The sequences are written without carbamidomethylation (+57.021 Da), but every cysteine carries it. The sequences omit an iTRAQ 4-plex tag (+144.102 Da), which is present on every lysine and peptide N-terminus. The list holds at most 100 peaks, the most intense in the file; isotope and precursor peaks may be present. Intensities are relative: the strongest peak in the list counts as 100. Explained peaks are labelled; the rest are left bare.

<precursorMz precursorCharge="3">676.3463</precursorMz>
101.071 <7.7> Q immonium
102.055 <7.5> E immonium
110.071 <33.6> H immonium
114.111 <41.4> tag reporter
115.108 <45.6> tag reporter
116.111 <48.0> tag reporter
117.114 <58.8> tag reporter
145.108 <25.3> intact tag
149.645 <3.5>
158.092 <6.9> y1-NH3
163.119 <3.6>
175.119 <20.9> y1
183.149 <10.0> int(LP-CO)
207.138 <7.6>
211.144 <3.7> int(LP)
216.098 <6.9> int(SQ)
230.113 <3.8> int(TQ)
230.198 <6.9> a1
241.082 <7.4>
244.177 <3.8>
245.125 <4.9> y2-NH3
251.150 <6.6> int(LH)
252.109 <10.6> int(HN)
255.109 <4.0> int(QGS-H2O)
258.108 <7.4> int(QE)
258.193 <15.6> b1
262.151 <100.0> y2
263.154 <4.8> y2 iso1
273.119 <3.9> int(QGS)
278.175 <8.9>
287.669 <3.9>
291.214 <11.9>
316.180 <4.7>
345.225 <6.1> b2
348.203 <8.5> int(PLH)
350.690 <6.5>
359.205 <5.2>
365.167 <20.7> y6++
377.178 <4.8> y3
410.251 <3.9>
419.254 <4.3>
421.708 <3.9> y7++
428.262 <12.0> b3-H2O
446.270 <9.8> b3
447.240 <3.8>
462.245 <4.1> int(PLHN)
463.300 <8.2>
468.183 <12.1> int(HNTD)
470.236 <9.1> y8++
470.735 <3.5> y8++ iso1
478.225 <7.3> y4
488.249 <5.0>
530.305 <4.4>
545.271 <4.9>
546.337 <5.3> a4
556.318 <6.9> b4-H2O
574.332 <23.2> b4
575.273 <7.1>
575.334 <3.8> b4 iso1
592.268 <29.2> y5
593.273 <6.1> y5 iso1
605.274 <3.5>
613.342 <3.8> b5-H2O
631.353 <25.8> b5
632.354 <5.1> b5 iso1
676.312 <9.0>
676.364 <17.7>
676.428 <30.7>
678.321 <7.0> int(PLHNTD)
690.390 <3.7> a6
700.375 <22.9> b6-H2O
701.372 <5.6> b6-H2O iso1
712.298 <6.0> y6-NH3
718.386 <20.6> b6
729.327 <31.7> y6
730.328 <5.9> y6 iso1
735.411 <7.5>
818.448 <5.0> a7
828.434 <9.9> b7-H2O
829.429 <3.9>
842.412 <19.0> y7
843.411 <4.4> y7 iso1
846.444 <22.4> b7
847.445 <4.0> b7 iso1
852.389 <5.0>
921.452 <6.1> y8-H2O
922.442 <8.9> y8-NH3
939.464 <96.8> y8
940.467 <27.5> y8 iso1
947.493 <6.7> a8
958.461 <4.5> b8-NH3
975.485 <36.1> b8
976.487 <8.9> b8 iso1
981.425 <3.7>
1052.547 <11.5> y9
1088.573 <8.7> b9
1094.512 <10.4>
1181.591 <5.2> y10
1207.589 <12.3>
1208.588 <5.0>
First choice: LSTQGSQELPLHNTDSR (99%)
Elemental formula: C81[13C]3H139N26[15N]O31
Mass error: -1.5 ppm
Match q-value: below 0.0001
Protein: Cytosolic 5'-nucleotidase 1B (Nt5c1b, Q91YE9)
Protein positions: 38-54
Order not shown by the fragments: none

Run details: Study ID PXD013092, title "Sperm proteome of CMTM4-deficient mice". The biological source of the sample is Mus musculus. Cleaved with trypsin. Analysis was carried out on Q Exactive.